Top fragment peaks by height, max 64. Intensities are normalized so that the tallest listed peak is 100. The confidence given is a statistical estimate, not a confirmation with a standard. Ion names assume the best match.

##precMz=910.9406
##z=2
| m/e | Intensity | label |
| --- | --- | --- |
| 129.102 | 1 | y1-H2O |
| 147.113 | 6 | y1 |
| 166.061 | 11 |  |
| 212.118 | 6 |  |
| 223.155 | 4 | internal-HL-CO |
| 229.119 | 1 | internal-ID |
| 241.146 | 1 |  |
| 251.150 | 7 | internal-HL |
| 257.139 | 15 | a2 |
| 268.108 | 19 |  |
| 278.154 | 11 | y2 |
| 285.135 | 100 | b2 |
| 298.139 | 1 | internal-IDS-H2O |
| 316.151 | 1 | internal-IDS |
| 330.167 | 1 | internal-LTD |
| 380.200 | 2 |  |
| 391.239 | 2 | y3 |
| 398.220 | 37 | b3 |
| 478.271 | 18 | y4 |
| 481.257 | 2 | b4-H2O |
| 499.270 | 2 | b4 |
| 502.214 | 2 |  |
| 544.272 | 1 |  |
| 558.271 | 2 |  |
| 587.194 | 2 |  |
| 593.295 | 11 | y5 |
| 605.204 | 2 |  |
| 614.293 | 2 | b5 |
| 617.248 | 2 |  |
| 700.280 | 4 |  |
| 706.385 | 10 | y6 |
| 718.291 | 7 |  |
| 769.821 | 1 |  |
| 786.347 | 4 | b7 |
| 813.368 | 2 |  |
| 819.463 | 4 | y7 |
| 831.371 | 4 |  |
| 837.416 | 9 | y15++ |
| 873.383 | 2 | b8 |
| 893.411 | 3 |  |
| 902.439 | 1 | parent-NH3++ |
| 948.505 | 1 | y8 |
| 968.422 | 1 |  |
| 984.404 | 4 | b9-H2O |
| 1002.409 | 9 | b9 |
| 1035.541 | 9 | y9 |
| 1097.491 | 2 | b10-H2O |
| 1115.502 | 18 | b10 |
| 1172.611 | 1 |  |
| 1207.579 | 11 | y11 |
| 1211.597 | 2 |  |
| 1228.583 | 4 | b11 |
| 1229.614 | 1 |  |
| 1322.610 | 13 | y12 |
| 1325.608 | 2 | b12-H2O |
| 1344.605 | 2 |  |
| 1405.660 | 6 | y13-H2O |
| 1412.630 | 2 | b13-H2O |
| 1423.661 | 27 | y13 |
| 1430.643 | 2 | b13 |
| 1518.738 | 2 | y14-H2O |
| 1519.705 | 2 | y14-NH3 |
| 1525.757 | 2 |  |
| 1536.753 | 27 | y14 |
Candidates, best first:
1. FHLTDGDSEIIDSLMK: 99%
Modifications: none
Molecular formula: C79H125N19O28S
Monoisotopic mass: 1819.8662 Da
Precursor error: +0.2 ppm
Backbone bonds with an ion: 14 of 15
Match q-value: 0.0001
Observed mass: 1819.867 Da
Order not fixed by the main ion series: G6-D7

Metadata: Organisms in this study: Spodoptera frugiperda and Trichoplusia ni. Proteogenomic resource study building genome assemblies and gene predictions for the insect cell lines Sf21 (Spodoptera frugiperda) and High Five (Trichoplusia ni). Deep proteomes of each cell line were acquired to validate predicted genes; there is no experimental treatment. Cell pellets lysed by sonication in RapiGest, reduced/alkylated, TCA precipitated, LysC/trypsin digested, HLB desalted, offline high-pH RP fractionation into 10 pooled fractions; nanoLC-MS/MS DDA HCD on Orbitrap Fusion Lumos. Recorded for this sample: strain: High Five; material: cells; extract: tryptic peptides, high pH reversed-phase prefractionated; method: MaxQuant Andromeda peak list, HCD FTMS. Proteins were proteolysed with trypsin. The software merged each recognised isotope cluster into one peak at charge 1.